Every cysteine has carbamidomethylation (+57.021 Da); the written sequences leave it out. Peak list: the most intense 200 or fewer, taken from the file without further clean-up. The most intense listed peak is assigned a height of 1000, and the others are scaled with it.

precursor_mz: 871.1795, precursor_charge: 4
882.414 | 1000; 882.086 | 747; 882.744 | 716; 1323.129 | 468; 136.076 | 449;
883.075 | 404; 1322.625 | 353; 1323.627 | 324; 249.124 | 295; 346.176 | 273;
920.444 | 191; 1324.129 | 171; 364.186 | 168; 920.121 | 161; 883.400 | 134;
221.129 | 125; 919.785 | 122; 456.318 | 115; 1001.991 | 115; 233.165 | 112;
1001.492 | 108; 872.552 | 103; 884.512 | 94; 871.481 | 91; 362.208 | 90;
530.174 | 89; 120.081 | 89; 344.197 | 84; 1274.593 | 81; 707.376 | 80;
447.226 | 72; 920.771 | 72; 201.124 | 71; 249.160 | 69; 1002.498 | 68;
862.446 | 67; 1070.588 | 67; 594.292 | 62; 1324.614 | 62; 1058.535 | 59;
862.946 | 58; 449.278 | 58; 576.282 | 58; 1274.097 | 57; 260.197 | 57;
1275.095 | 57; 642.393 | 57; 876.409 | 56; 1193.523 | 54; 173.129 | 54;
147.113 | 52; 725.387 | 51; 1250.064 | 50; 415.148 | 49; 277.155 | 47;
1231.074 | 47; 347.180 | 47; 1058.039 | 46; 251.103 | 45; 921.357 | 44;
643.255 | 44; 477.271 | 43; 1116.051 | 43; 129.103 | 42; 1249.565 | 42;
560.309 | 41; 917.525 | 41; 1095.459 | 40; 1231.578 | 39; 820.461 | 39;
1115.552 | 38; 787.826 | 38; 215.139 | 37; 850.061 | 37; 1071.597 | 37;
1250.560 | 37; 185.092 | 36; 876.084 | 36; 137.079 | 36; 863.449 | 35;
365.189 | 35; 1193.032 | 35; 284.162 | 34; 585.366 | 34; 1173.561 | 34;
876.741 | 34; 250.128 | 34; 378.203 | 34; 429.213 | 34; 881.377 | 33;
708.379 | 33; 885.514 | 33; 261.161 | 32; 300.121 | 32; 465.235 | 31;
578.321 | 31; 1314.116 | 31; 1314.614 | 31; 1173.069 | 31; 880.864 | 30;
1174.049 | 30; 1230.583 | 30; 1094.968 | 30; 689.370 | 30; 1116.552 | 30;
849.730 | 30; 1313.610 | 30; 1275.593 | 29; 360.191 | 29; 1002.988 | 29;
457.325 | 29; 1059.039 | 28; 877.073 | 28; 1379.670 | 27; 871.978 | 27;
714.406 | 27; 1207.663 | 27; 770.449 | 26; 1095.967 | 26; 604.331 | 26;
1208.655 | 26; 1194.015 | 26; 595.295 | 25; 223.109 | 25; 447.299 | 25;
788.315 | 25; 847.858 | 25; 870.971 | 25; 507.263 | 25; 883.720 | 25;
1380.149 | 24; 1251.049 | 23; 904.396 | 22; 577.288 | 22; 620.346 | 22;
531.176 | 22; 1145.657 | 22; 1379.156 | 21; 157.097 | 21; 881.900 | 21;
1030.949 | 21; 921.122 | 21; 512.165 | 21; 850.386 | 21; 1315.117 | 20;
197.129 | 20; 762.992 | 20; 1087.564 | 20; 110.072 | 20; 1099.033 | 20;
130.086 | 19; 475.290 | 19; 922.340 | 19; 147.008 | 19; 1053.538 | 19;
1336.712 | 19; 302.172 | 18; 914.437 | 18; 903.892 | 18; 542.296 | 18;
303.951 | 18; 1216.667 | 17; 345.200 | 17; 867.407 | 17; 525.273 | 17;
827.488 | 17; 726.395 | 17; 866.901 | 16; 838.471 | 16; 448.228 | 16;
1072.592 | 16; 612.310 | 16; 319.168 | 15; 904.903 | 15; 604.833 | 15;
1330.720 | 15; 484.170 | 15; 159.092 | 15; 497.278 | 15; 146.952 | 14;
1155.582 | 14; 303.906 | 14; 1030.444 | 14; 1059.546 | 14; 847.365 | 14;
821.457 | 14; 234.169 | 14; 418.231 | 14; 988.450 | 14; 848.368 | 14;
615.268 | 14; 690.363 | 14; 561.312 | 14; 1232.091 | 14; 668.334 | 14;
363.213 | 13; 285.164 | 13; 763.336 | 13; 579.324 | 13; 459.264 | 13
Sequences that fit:
  LSYLTFIPSDDDIYDCKVEHWGLEEPVLK (confidence 99%)
Modifications: only the fixed ones
Backbone bonds with an ion: 23 of 28
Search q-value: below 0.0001
Observed mass: 3480.689 Da
Residues the ladder does not order: L1-S2, Y14-D15, C16-V18, P26-V27
Identified fragments: 882.414 is y22+++ M+1, 882.086 is y22+++, 882.744 is y22+++ M+2, 1323.129 is y22++ M+1, 136.076 is immonium Y, 883.075 is y22+++ M+3, 1322.625 is y22++, 1323.627 is y22++ M+2, 249.124 is internal-TF, 346.176 is b3-H2O+, 1324.129 is y22++ M+3, 364.186 is b3+, 920.121 is y23+++ M+1, 221.129 is internal-TF-CO, 919.785 is y23+++, 456.318 is y4+, 1001.991 is y16++ M+1, 233.165 is internal-FI-CO, 1001.492 is y16++, 884.512 is y8+, 362.208 is internal-LTF, 530.174 is internal-PSDDD, 120.081 is immonium F, 344.197 is internal-LTF-H2O, 1274.593 is y21++ M+1, 707.376 is b6-H2O+, 201.124 is b2+, 249.160 is internal-YL-CO, 1002.498 is y16++ M+2, 862.446 is y14++, 1070.588 is y9+, 1058.535 is y17++ M+1, 862.946 is y14++ M+1, 449.278 is a4+, 1274.097 is y21++, 260.197 is y2+, 1275.095 is y21++ M+2, 173.129 is a2+, 147.113 is y1+, 725.387 is b6+, 415.148 is internal-PSDD, 277.155 is internal-YL, 1231.074 is y20++ M+1, 347.180 is b3-H2O+ M+1, 1058.039 is y17++, 251.103 is internal-SY, 643.255 is internal-PSDDDI, 477.271 is b4+, 1116.051 is y18++ M+1, 129.103 is y1-H2O+, 560.309 is b5-H2O+, 917.525 is b8-H2O+, 1231.578 is y20++ M+2, 820.461 is b7-H2O+, 1115.552 is y18++, 215.139 is internal-LT, 850.061 is y21+++ M+1, 1071.597 is y9+ M+1, 185.092 is internal-PS, 137.079 is immonium Y M+1, 863.449 is y14++ M+2, 365.189 is b3+ M+1, 585.366 is y5+, 1173.561 is y19++ M+1, 250.128 is internal-TF M+1, 378.203 is internal-YLT, 708.379 is b6-H2O+ M+1, 885.514 is y8+ M+1, 261.161 is internal-FI, 300.121 is internal-PSD, 465.235 is internal-SYLT, 578.321 is b5+, 1314.116 is y22-H2O++ M+1, 1314.614 is y22-H2O++ M+2, 1173.069 is y19++, 1230.583 is y20++, 1116.552 is y18++ M+2, 849.730 is y21+++, 1313.610 is y22-H2O++, 1275.593 is y21++ M+3, 360.191 is internal-YLT-H2O, 457.325 is y4+ M+1, 1059.039 is y17++ M+2, 714.406 is y6+, 1207.663 is y10+, 604.331 is y10++, 223.109 is internal-SY-CO, 531.176 is internal-PSDDD M+1, 1379.156 is y23++, 157.097 is internal-PS-CO, 1315.117 is y22-H2O++ M+3, 197.129 is internal-PV, 110.072 is immonium H, 130.086 is y1-NH3+, 475.290 is internal-LTFI, 1336.712 is y11+, 345.200 is internal-LTF-H2O M+1, 525.273 is internal-YLTF, 827.488 is y7+, 726.395 is b6+ M+1, 838.471 is b7+, 1072.592 is y9+ M+2, 604.833 is y10++ M+1, 159.092 is immonium W, 1059.546 is y17++ M+3, 821.457 is b7-H2O+ M+1, 234.169 is internal-FI-CO M+1, 561.312 is b5-H2O+ M+1, 363.213 is internal-LTF M+1, 579.324 is b5+ M+1, 459.264 is b4-H2O+

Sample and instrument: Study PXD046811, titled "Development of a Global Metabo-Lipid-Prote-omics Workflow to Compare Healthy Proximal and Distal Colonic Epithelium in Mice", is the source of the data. The sample was obtained from Mus musculus. Conditions of this sample: genotype: wild type; health: healthy. The digestion used trypsin. MS2 spectra: HCD, acquired on Q Exactive HF-X.